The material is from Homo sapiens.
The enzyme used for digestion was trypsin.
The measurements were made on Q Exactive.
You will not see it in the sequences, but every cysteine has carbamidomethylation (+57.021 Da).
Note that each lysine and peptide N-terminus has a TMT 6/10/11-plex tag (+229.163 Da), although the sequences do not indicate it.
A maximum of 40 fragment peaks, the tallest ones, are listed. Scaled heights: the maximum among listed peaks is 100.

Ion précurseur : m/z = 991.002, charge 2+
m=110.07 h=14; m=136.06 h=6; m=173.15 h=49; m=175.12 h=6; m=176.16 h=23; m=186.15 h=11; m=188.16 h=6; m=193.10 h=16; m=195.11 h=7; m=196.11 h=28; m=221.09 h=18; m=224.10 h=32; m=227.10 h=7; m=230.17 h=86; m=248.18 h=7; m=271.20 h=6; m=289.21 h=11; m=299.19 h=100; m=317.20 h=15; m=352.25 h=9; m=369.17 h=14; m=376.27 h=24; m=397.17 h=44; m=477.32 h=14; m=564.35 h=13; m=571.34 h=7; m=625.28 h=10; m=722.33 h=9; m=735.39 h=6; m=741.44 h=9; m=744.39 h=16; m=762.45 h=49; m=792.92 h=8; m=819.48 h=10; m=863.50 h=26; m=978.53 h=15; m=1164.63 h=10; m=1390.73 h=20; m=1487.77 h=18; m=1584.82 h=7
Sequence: S(+79.97)PPPESVDTPTSTK
Confidence: 99%
Modifications: phosphorylation on S1 | Bonds covered: 10 of 13 | Protein: Proliferation marker protein Ki-67 (MKI67, P46013) | Position in protein: 1131-1144 | Organism: Homo sapiens | Order not fixed by the main ion series: P4-E5, S6-V7, P10-T11
Peak assignments:
intact tag	230.17
a1	369.17
y1	376.27
b1	397.17
y2	477.32
y3	564.35
int PPESVD	625.28
y12-H2O(2+)	735.39
y12(2+)	744.39
y5	762.45
y13(2+)	792.92
y6	863.50
y7	978.53
y9	1164.63
y11	1390.73
y12	1487.77
y13	1584.82